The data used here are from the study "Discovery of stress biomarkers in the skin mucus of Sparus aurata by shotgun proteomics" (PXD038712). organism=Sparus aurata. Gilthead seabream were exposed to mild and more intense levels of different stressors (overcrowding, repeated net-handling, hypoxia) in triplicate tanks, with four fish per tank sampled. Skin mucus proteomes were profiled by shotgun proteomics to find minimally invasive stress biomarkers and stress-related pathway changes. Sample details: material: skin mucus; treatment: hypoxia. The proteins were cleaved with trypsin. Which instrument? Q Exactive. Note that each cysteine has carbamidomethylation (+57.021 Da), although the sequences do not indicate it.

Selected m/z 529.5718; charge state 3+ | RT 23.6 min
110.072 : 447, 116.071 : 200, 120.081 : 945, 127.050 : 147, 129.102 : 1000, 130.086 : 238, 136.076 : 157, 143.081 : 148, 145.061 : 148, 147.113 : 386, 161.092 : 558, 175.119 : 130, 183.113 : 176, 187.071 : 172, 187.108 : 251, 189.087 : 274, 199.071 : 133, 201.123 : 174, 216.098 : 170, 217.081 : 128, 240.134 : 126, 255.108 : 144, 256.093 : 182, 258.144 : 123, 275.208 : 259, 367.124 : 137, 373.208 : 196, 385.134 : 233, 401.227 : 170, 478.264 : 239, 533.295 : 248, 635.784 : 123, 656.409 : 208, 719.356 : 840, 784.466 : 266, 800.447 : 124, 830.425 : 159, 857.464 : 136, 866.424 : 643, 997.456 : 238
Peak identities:
y(1): 147.113
y(2): 275.208
y(4): 533.295
y(6): 719.356
y(7): 866.424
y(8): 997.456
y(11)++: 635.784
b(2): 189.087
y(1)-H2O: 129.102
y(1)-NH3: 130.086
y(4)-H2O++: 258.144
a(2): 161.092
GS-H2O internal: 127.050
GS internal: 145.061
GE internal: 187.071
SE-H2O internal: 199.071
SQ internal: 216.098
SE internal: 217.081
imm(F): 120.081
Peptide matches:
  TSQGSEMFGEEEKK [confident, 99%]
Molecular formula: C65H103N17O27S; Monoisotopic mass: 1585.6930 Da; Intensity explained: 63%; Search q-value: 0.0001; From protein: Desmoplakin (DSP, A0A671Y523); Organism: Sparus aurata; Order taken from the database: T1-S2, G4-E6, G9-E10